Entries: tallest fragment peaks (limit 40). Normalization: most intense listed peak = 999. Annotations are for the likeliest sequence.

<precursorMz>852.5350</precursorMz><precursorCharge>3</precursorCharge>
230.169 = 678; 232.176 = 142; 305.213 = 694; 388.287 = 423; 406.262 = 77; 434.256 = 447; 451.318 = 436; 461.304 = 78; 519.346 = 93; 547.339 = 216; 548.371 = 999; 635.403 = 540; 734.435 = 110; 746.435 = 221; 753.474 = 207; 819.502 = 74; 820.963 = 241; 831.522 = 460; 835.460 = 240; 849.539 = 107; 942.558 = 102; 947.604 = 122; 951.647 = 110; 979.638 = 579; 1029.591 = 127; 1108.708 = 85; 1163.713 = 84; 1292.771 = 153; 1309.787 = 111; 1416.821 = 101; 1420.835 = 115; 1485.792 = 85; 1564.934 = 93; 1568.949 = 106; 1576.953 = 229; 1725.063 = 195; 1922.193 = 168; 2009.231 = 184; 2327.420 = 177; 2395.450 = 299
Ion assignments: 451.32 [y1 +K[TMTpro]], 548.37 [y2 +P], 635.40 [y3 +S], 831.52 [y5 +PV], 1576.95 [y9], 434.26 [b1 +[TMTpro]-E], 547.34 [b2 +I], 979.64 [b3 +K[TMTpro]], 1163.71 [b5 +PS], 1292.77 [b6 +E], 1725.06 [b7 +K[TMTpro]], 406.26 [a1], 519.35 [a2], 951.65 [a3], 746.44 [int. K[TMTpro]PSE], 942.56 [int. PSEK[TMTpro]PV], 305.21 [cleaved tag]
Proposed sequence: [TMTpro]-EIK[TMTpro]PSEK[TMTpro]PVSPK[TMTpro]
Confidence: 0.99
Modified residues: a TMTpro tag on the N-terminus, a TMTpro tag on K3, a TMTpro tag on K7 and a TMTpro tag on K12
Elemental formula: C92[13C]28H203N19[15N]8O31
Theoretical neutral mass: 2554.5841 Da
Error: -0.3 ppm
Share of listed intensity explained: 58%
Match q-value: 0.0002
Organism: Mus musculus
Precursor neutral mass: 2554.583 Da

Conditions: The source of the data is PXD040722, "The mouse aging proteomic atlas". The sample was obtained from Mus musculus. Conditions of this sample: strain: C57BL/6J; genotype: wild type; mixed in run: ages 6, 15, 24 and 30 months. The protein sample was treated with trypsin for digestion. Measured on Orbitrap Fusion Lumos.